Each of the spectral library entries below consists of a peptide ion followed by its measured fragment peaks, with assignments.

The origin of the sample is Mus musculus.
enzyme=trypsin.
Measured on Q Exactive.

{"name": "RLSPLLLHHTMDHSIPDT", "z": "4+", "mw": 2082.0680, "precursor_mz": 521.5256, "msms": {"153.066": 8, "157.097": 14, "170.092": 21, "171.076": 5, "173.129": 17, "175.119": 35, "183.149": 5, "185.093": 15, "185.164": 6, "197.129": 8, "201.124": 7, "202.082": 8, "205.100": 5, "213.087": 65, "213.645": 18, "215.139": 19, "217.083": [41, "y2-H2O"], "218.097": 7, "225.099": 18, "226.118": 5, "227.067": 5, "231.097": 7, "239.114": 7, "246.091": 5, "249.161": 28, "251.150": 5, "275.125": 6, "277.155": 5, "303.213": 7, "314.134": [54, "y3-H2O"], "321.190": 6, "332.145": [23, "y3"], "339.214": [14, "b3-H2O"], "340.728": [6, "b6²⁺"], "357.225": [42, "b3"], "374.102": 8, "387.708": 5, "400.231": 5, "414.666": 12, "416.298": 6, "417.256": 23, "451.233": 5, "459.253": 5, "465.797": [8, "b8²⁺"], "485.176": 7, "502.777": 5, "502.947": 6, "503.274": 9, "508.614": 59, "512.280": 6, "517.531": 6, "517.945": [44, "b13³⁺"], "530.342": 18, "531.622": 25, "534.330": [17, "b9²⁺"], "534.947": 6, "535.616": 7, "537.274": 13, "537.621": 23, "537.958": 27, "539.369": [14, "a5"], "540.955": 88, "541.287": 100, "543.281": 37, "546.955": [30, "b14³⁺"], "547.292": [41, "b14³⁺ 13C"], "560.297": 6, "562.315": 6, "562.834": 6, "567.361": [49, "b5"], "569.651": 17, "570.311": 6, "575.318": 8, "575.844": [16, "b10-H2O²⁺"], "579.314": 8, "581.621": 14, "584.849": [14, "b10²⁺"], "603.313": 14, "618.966": 17, "622.232": 8, "624.632": 20, "652.450": [20, "a6"], "659.382": 22, "680.447": [38, "b6"], "698.882": [15, "b12-H2O²⁺"], "699.383": [16, "b12-H2O²⁺ 13C"], "707.885": [99, "b12²⁺"], "709.272": 7, "765.535": [23, "a7"], "767.347": 41, "774.411": 22, "776.918": 8, "793.529": [47, "b7"], "810.927": [21, "b14-H2O²⁺"], "814.411": 7, "902.596": [15, "a8"], "903.452": 14, "930.410": 10, "930.588": [50, "b8"], "1004.534": 6}}
Conf.: 99%

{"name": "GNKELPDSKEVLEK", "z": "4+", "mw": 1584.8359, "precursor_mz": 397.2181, "msms": {"110.072": 10, "120.081": 52, "127.051": 8, "129.066": 4, "129.103": [90, "y1-H2O"], "130.087": [24, "y1-NH3"], "136.076": 18, "141.102": 7, "147.113": [29, "y1"], "155.045": [4, "b2-NH3"], "157.134": 10, "169.134": 3, "172.072": [5, "b2"], "173.129": 5, "175.120": 22, "185.092": 12, "185.129": 5, "187.145": 4, "195.113": 8, "197.129": 5, "199.181": 55, "201.126": 6, "204.134": 5, "205.098": 4, "207.113": 9, "212.140": 3, "213.088": 22, "213.122": 6, "215.140": 7, "216.134": 8, "217.098": 5, "222.124": 3, "223.108": 3, "226.119": 11, "227.176": 22, "229.119": 5, "235.109": 4, "235.142": 6, "240.135": 24, "248.648": 4, "249.140": 14, "249.638": 17, "257.653": 49, "258.146": [26, "y2-H2O"], "262.151": 18, "265.131": 7, "274.188": 3, "276.156": [14, "y2"], "279.131": 3, "282.157": [6, "b3-H2O"], "283.140": [15, "b3-NH3"], "285.157": 3, "300.120": [5, "internal PDS"], "300.167": [11, "b3"], "313.152": 3, "314.669": 4, "327.167": [4, "internal SKE-H2O"], "345.177": [4, "internal SKE"], "348.858": [14, "y9³⁺"], "371.218": 3, "384.190": 6, "389.241": [15, "y3"], "393.188": 3, "394.171": 7, "401.216": [17, "a4"], "410.207": 3, "411.199": [18, "b4-H2O"], "412.182": [10, "b4-NH3"], "416.744": [15, "y7²⁺"], "428.217": [5, "internal PDSK"], "429.210": [37, "b4"], "438.240": 3, "442.194": 5, "457.289": 3, "460.204": [6, "internal DSKE"], "465.250": [4, "y8-H2O²⁺"], "474.255": [10, "y8²⁺"], "481.238": 5, "488.308": [11, "y4"], "490.264": 3, "498.268": 37, "513.779": [4, "y9-H2O²⁺"], "514.289": 5, "522.784": [24, "y9²⁺"], "524.278": 4, "539.243": 6, "542.293": [11, "b5"], "552.277": 4, "557.259": [4, "internal PDSKE"], "559.273": 4, "561.302": 13, "569.306": 100, "599.340": [5, "y5-H2O"], "617.352": [15, "y5"], "645.345": 4, "648.333": 17, "656.328": [5, "internal PDSKEV"], "682.392": 13, "832.475": [12, "y7"], "947.506": [9, "y8"]}}
Conf.: 99%

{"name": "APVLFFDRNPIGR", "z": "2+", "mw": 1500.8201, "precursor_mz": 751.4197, "msms": {"104.054": 24, "110.072": 14, "112.088": [5, "imm R-NH3"], "115.087": 5, "119.050": 6, "120.081": [51, "imm F"], "129.103": 79, "130.066": 4, "133.043": 7, "136.076": 100, "141.103": [27, "a2"], "143.082": 5, "143.119": 17, "144.067": 5, "147.113": 16, "159.092": 18, "169.098": [42, "b2"], "169.134": 17, "171.077": 5, "173.129": 9, "175.119": [71, "y1"], "182.082": 7, "183.150": 7, "185.165": 8, "197.129": 21, "199.109": 6, "200.140": 15, "201.124": 14, "212.104": 8, "213.161": 15, "215.140": 8, "216.135": 17, "217.137": 57, "226.119": 5, "227.102": 7, "227.177": 5, "228.135": 22, "232.142": [15, "y2"], "243.136": 6, "245.133": 21, "250.156": [5, "b3-H2O"], "268.165": [33, "b3"], "297.157": 16, "304.161": 45, "310.213": [6, "internal PVL"], "353.260": 6, "356.716": [36, "y6²⁺"], "359.175": 38, "381.251": [8, "b4"], "433.176": 18, "434.239": 6, "442.280": [27, "y4"], "480.192": 5, "539.296": [5, "y5-NH3"], "556.322": [8, "y5"], "561.294": [6, "y9²⁺"], "619.325": 6, "626.778": 5, "633.323": 20, "651.353": 8, "657.377": [21, "b6-H2O"], "712.419": [6, "y6"], "713.431": 5, "720.396": 21, "742.407": [16, "p-H2O²⁺"], "742.910": [21, "p-NH3²⁺"], "845.404": 75, "929.456": 8, "943.488": 52, "944.477": 22, "957.490": [9, "y8-NH3"], "1031.510": 41, "1044.493": 6, "1062.559": 6, "1104.565": [15, "y9-NH3"], "1217.637": [17, "y10-NH3"], "1258.635": 8, "1286.600": 7}}
Conf.: 99%